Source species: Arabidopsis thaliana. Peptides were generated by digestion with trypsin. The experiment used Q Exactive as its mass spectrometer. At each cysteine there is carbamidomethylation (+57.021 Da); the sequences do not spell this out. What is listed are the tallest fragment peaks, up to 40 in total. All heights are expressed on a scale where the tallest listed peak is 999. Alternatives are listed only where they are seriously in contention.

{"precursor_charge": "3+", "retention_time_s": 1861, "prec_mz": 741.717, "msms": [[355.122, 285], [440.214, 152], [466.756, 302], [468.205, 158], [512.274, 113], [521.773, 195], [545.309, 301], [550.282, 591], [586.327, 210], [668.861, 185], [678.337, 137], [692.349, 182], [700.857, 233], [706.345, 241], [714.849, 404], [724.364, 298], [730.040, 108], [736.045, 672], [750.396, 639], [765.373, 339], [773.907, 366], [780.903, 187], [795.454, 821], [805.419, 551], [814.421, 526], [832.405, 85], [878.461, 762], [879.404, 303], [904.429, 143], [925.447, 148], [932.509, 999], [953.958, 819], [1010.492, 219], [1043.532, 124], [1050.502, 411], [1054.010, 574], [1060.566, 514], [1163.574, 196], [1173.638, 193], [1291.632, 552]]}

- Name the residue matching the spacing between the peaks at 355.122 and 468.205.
  The two peaks differ by 113.083; this matches leucine or isoleucine (L/I), residue mass 113.084.

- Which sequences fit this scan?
  [Gln->pyro-Glu]-QGEGLKQYYLQHIHELQR
Posterior probability: 99%
Next best: none found

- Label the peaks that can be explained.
  355.122 b4+, 440.214 a5+, 466.756 y7++, 468.205 b5+, 521.773 y8-H2O++, 545.309 y4+, 668.861 y10++, 706.345 b7-H2O+, 714.849 b12++, 724.364 b7+, 736.045 precursor-NH3+++, 750.396 y11++, 795.454 y6+, 805.419 y12-H2O++, 814.421 y12++, 878.461 y13++, 904.429 b15++, 932.509 y7+, 1043.532 y8-NH3+, 1050.502 b9+, 1060.566 y8+, 1163.574 b10+, 1173.638 y9+, 1291.632 b11+

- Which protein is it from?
  26S proteasome regulatory subunit 8 homolog A (RPT6A, Q9C5U3), residues 28 to 45.

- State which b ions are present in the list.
  b4, b5, b7, b9, b10, b11, b12 and b15.